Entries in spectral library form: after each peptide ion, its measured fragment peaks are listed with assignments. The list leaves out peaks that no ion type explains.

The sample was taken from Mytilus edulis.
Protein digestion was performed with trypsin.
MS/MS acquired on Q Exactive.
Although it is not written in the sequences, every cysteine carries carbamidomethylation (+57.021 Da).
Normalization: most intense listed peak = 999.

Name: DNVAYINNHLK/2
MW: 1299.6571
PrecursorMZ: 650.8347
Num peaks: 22
110.0712 122 immonium H
129.1019 236 y1-H2O
130.0859 66 y1-NH3
136.0751 240 immonium Y
147.1120 109 y1
202.0817 118 a2
212.0655 82 b2-H2O
213.0497 102 b2-NH3
230.0764 999 b2
260.1955 54 y2
301.1495 66 a3
329.1440 275 b3
366.1496 60 internal-NNH
397.2544 81 y3
400.1809 71 b4
479.2329 75 internal-INNH
625.3423 126 y5
738.4283 170 y6
884.4570 53 y7-NH3
901.4880 283 y7
955.4903 70 y8-NH3
972.5244 327 y8
P(correct): 99%

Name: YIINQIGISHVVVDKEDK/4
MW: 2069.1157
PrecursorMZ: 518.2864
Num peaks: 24
147.1121 164 y1
225.0975 279 internal-SH
228.1345 144 internal-IN
243.1082 234 internal-NQ
249.1586 999 a2
262.1385 240 y2
277.1538 414 b2
324.1648 168 internal-SHV
356.1925 170 internal-INQ
373.1711 202 y3-H2O
391.1825 123 y3
395.2019 168 internal-GISH
504.2799 107 b4
534.7893 126 y9^2
578.3005 231 y10^2
632.3427 147 b5
634.3024 184 y5
663.3543 549 y12^2
719.8954 156 y13^2
733.3704 337 y6
832.4386 626 y7
931.5085 432 y8
1068.5647 115 y9
1155.5880 165 y10
P(correct): 99%

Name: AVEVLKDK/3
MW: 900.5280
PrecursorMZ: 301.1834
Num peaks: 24
72.0811 999 immonium V
74.0603 54 y1^2
84.0446 97 immonium E-H2O
84.0810 379 immonium K-NH3
86.0967 640 immonium L/I
101.1074 34 immonium K
102.0549 101 immonium E
129.1020 576 y1-H2O
130.0861 118 y1-NH3
143.1175 430 a2
147.1124 147 y1
171.1121 74 b2
201.1229 329 internal-VE-CO
211.1072 28 internal-VE-H2O
229.1179 182 internal-VE
242.1858 86 internal-LK
252.1628 27 y4^2
262.1389 224 y2
357.2125 200 y6-H2O^2
372.2241 56 y3-H2O
390.2339 183 y3
503.3171 203 y4
602.3855 120 y5
731.4290 74 y6
P(correct): 99%

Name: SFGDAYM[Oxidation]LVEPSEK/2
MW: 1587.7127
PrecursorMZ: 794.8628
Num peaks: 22
120.0804 381 immonium F
129.1015 191 y1-H2O
136.0749 249 immonium Y
147.1121 163 y1
207.1118 837 a2
235.1071 162 b2
244.0907 65 internal-GDA
258.1429 66 y2-H2O
320.1226 73 internal-FGD
363.1852 64 y3
407.1560 73 b4
442.2267 160 y4-H2O
460.1791 78 b5-H2O
460.2381 999 y4
571.2697 223 y5-H2O
589.2809 253 y5
688.3490 269 y6
801.4359 343 y7
884.4636 207 y8-CH4SO
948.4675 171 y8
1047.5314 190 y9-CH4SO
1111.5277 172 y9
P(correct): 99%

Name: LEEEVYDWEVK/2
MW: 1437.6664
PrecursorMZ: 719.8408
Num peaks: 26
102.0548 252 immonium E
129.1018 260 y1-H2O
130.0859 117 y1-NH3
136.0752 381 immonium Y
147.1125 219 y1
159.0911 299 immonium W
215.1382 999 a2
241.0808 269 internal-EE-H2O
243.1329 637 b2
246.1801 253 y2
259.0915 337 internal-EE
316.1275 175 internal-WE
357.2114 176 y3-H2O
370.1221 114 internal-EEE-H2O
372.1758 167 b3
375.2226 128 y3
388.1334 113 internal-EEE
431.1546 193 internal-DWE
561.3015 460 y4
594.2159 208 internal-YDWE
676.3294 267 y5
839.3892 706 y6
938.4589 310 y7
1067.4999 216 y8
1196.5441 337 y9
1325.5874 114 y10
P(correct): 99%